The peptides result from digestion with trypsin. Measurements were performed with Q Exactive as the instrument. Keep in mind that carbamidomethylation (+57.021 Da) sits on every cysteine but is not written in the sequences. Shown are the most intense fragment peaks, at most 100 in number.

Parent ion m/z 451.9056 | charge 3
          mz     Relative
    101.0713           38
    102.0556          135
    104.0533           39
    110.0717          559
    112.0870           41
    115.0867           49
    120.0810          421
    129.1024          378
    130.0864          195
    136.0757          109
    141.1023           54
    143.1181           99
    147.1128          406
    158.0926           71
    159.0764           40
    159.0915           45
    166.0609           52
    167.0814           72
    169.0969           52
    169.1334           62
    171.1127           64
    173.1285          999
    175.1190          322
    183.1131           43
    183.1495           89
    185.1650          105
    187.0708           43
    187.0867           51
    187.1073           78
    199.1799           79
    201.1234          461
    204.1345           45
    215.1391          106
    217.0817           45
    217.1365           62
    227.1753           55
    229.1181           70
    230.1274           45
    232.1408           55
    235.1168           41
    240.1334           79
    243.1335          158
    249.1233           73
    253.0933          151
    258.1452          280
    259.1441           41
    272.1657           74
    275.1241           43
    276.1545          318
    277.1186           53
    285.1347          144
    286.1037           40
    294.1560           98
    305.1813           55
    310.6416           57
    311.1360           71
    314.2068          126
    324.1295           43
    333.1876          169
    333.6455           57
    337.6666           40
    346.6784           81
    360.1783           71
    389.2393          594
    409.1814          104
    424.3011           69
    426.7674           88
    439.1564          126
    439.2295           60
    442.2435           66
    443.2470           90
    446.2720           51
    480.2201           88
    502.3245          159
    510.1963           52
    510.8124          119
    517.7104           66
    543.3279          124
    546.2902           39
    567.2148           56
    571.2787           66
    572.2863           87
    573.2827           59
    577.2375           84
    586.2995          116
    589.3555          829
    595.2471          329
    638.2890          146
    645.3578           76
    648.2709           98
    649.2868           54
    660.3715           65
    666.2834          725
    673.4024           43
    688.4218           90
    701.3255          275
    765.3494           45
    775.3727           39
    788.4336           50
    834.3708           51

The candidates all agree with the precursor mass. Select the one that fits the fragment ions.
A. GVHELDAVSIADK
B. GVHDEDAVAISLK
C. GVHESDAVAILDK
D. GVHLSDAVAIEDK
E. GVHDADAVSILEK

E, peptide GVHDADAVSILEK. The matched b and y ions number 2 for A, 3 for B, 2 for C, 2 for D and 13 for E.

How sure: very strong
Matched peaks:
102.0556 imm. E
110.0717 imm. H
129.1024 a2
130.0864 y1-NH3
143.1181 AV-CO internal
147.1128 y1
159.0764 DA-CO internal
169.0969 VS-H2O internal
171.1127 AV internal
173.1285 SI-CO internal
183.1131 SI-H2O internal
187.0708 DA internal
187.1073 VS internal
199.1799 IL-CO internal
201.1234 SI internal
215.1391 LE-CO internal
227.1753 IL internal
243.1335 LE internal
253.0933 HD internal
258.1452 y2-H2O
276.1545 y2
294.1560 b3
314.2068 SIL internal
324.1295 HDA internal
333.6455 b7++
389.2393 y3
409.1814 b4
439.1564 HDAD internal
443.2470 SILE internal
480.2201 b5
502.3245 y4
577.2375 b6-H2O
589.3555 y5
595.2471 b6
638.2890 a7
648.2709 b7-H2O
666.2834 b7
688.4218 y6
765.3494 b8
834.3708 b9-H2O